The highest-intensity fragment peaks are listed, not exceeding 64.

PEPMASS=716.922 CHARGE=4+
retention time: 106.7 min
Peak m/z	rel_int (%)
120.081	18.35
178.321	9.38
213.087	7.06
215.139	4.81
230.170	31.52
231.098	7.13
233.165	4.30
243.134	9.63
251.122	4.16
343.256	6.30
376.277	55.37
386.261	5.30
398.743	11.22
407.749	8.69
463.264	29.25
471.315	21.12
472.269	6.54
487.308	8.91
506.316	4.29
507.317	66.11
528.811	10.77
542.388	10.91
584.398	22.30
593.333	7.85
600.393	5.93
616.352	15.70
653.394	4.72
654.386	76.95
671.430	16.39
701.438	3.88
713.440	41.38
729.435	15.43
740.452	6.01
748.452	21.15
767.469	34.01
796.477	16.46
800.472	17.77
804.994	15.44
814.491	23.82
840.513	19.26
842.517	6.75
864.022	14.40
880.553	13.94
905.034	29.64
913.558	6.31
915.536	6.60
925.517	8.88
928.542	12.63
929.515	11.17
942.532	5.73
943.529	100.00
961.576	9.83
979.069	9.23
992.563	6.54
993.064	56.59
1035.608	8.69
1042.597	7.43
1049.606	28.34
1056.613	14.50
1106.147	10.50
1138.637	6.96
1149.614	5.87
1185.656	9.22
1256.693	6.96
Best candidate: [+229.1629]-LQLETEIEALK[+229.1629]EELLFMK[+229.1629]
Certainty: almost certain
Not ruled out: none
Elemental formula: C123[13C]12H225N24[15N]3O37S
Calculated mass: 2863.6589 Da
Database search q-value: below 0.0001
Protein: Keratin, type I cytoskeletal 18 (KRT18, P05783)
Location: 197-214
Organism: Homo sapiens
Precursor neutral mass: 2863.659 Da
Identified fragments: 376.277 y_1, 507.317 y_2, 654.386 y_3, 767.469 y_4, 880.553 y_5, 1138.637 y_7, 748.452 y_8^2+, 804.994 y_9^2+, 840.513 y_10^2+, 905.034 y_11^2+, 961.576 y_12^2+, 343.256 b_1, 471.315 b_2, 584.398 b_3, 713.440 b_4, 814.491 b_5, 943.529 b_6, 1056.613 b_7, 1185.656 b_8, 1256.693 b_9, 864.022 b_11^2+, 928.542 b_12^2+, 993.064 b_13^2+, 1049.606 b_14^2+, 1106.147 b_15^2+, 992.563 y_6-17, 796.477 b_5-18, 925.517 b_6-18, 915.536 a_6, 213.087 int. ET-18, 215.139 int. LE-28, 231.098 int. ET, 243.134 int. LE, 487.308 int. K[+229.1629]E, 542.388 int. ALK[+229.1629], 600.393 int. LK[+229.1629]E, 616.352 int. K[+229.1629]EE, 671.430 int. EALK[+229.1629], 729.435 int. LK[+229.1629]EE, 120.081 imm F, 230.170 tag ion

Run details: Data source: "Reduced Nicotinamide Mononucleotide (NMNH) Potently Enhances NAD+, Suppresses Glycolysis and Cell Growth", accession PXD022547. Organism: Homo sapiens. Proteins extracted in 8 M urea, reduced, alkylated, trypsin digested 14 h, TMT sixplex labelled, pooled, desalted, HPLC fractionated; nano-LC-MS/MS on Orbitrap Fusion Lumos in data-dependent acquisition. Sample details: material: cultured cells. The protein sample was treated with trypsin for digestion. Tandem mass spectra were obtained on Orbitrap Fusion Lumos by means of HCD fragmentation.